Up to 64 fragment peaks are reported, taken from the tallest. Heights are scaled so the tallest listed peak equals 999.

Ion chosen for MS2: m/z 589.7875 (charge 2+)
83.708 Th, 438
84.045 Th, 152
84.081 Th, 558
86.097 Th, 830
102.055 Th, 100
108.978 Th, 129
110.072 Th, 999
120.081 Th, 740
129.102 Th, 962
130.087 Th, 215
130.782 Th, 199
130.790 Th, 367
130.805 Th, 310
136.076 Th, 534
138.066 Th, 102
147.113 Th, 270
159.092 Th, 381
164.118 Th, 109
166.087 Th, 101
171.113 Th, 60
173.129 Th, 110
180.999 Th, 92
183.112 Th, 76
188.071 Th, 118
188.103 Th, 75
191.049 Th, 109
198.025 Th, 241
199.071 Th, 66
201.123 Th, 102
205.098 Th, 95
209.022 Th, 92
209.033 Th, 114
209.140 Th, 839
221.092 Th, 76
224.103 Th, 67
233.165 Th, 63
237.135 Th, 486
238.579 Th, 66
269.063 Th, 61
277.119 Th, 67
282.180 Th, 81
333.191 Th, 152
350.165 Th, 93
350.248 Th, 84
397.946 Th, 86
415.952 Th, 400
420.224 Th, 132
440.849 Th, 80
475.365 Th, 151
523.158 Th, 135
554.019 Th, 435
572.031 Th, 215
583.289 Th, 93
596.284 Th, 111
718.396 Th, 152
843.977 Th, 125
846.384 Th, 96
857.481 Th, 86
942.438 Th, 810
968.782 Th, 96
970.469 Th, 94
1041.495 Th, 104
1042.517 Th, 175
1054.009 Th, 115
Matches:
  HVMEVYSWK (0.99)
Modified residues: none; Theoretical neutral mass: 1177.5590 Da; Explained intensity: 48%; Cleavages seen: 6 of 8; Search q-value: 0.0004; Neutral mass: 1177.560 Da
Ion assignments: 84.045 imm(E-H2O); 84.081 imm(K-NH3); 102.055 imm(E); 110.072 imm(H); 129.102 y1-H2O; 130.087 y1-NH3; 136.076 imm(Y); 147.113 y1; 159.092 imm(W); 209.140 a2; 237.135 b2; 333.191 y2; 350.165 b3-H2O; 420.224 y3; 583.289 y4; 596.284 b5; 846.384 b7; 942.438 y7; 1041.495 y8

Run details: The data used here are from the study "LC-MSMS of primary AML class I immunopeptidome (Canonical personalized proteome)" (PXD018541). Organism: Homo sapiens. Experimental condition: material: leukemic blasts; clinical group: acute myeloid leukemia; extract: MHC class I peptides. The experiment did not involve protease digestion of the sample. MS/MS acquired on Q Exactive HF.